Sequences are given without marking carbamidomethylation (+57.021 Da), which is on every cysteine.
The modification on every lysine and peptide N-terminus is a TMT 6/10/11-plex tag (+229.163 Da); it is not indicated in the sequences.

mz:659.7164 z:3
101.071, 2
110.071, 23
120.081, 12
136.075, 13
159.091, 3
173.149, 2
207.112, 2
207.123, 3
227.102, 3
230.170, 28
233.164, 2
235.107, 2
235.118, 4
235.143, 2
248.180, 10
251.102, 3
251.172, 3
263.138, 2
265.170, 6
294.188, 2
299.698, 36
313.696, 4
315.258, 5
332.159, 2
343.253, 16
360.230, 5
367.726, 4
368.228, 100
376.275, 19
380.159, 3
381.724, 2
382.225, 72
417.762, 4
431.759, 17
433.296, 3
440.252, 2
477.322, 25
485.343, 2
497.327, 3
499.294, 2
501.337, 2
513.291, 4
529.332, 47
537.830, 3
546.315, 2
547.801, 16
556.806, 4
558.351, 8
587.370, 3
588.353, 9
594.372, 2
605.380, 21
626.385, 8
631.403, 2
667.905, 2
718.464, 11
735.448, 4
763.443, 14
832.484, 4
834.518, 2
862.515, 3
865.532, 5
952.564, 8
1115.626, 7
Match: IWPHVYSFLQTK
Match probability: 99%
Matched intensity: 66%
Bonds covered: 11 of 11
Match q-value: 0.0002
Order not shown by the fragments: none
Ions assigned:
| m/z | ion |
|---|---|
| 101.071 | immonium Q |
| 110.071 | immonium H |
| 120.081 | immonium F |
| 136.075 | immonium Y |
| 159.091 | immonium W |
| 207.112 | int. SF-CO |
| 207.123 | int. PH-CO |
| 230.170 | cleaved tag |
| 235.107 | int. SF |
| 235.118 | int. PH |
| 235.143 | int. VY-CO |
| 251.102 | int. YS |
| 263.138 | int. VY |
| 294.188 | y3-H2O^2 |
| 315.258 | a1 |
| 343.253 | b1 |
| 376.275 | y1 |
| 382.225 | b4^2 |
| 431.759 | b5^2 |
| 477.322 | y2 |
| 501.337 | a2 |
| 513.291 | b6^2 |
| 529.332 | b2 |
| 547.801 | b7-H2O^2 |
| 556.806 | b7^2 |
| 587.370 | y3-H2O |
| 588.353 | y3-NH3 |
| 605.380 | y3 |
| 626.385 | b3 |
| 718.464 | y4 |
| 735.448 | a4 |
| 763.443 | b4 |
| 834.518 | a5 |
| 862.515 | b5 |
| 865.532 | y5 |
| 952.564 | y6 |
| 1115.626 | y7 |

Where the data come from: The sample was obtained from Mus musculus. The sample: material: primary lung fibroblasts; tmt channels: control, hypoosmotic, hyperosmotic, low temperature, high temperature (duplicates) mixed in one run. The protease here was trypsin. Instrument: Q Exactive (fragmentation by HCD).